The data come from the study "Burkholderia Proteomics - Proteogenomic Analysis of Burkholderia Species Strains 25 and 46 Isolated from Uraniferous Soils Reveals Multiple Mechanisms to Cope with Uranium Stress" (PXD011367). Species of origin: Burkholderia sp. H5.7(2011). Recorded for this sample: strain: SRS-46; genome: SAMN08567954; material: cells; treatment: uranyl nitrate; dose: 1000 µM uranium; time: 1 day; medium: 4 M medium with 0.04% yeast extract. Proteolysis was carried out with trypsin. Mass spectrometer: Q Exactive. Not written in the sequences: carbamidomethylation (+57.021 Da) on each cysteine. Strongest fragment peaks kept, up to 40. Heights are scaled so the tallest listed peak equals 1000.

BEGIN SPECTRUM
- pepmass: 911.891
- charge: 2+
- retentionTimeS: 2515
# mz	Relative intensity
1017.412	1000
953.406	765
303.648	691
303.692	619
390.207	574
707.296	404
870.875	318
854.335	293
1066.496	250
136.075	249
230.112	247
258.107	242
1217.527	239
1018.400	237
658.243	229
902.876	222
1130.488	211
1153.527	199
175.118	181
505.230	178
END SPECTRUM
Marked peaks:
ion	m/z
imm. Y	136.075
y1	175.118
a2	230.112
b2	258.107
y4	390.207
y5	505.230
y8	854.335
parent-H2O^2+	902.876
y9-CH4SO	953.406
y9	1017.412
y10-CH4SO	1066.496
y10	1130.488
y11-CH4SO	1153.527
y11	1217.527
Peptide: QESFNSIYM(ox)MADSGAR (55%); else QESFNSIYMM(ox)ADSGAR (45%)
The site of the modification is ambiguous.
Measured neutral mass: 1821.767 Da